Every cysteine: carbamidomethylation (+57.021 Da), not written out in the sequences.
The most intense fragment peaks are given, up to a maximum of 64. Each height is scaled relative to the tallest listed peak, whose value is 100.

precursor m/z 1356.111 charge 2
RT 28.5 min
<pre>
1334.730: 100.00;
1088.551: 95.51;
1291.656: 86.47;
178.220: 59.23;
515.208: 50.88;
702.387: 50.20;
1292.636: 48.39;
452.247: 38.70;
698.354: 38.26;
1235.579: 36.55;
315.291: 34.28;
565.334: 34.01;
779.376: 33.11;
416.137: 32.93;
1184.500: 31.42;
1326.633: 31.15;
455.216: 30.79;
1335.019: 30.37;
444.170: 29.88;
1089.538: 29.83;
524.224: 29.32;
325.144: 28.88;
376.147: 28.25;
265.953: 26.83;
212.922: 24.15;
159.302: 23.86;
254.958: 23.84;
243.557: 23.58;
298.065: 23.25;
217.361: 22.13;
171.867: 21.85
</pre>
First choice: ANDDVNKSQSSNDTFPTGMHIAAYK
Conf.: 90%
Other possibilities: n/a
Mods: none | Monoisotopic mass: 2710.2293 Da | Bonds covered: 6 of 24 | Source protein: Fumarate hydratase class II (fumC, A5FAJ1) | Protein's organism: Flavobacterium johnsoniae | Precursor neutral mass: 2710.207 Da | Residues whose order the peaks leave open: A1-D4, N6-F15, P16-M19, A22-K25
Explained peaks: 452.247 [y4], 565.334 [y5], 702.387 [y6], 1088.551 [y10], 416.137 [b4], 515.208 [b5], 444.170 [internal-NDDV], 524.224 [internal-PTGMH]

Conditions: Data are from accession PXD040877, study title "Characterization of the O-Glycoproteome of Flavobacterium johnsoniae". This sample is of Flavobacterium johnsoniae UW101 origin. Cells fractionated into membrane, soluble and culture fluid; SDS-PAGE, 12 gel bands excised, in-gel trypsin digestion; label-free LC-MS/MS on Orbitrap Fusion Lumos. Recorded for this sample: strain: UW101; material: soluble fraction; extract: SDS-PAGE gel bands, trypsin digest. Enzyme used for proteolysis: trypsin. The experiment used Orbitrap Fusion Lumos as its mass spectrometer.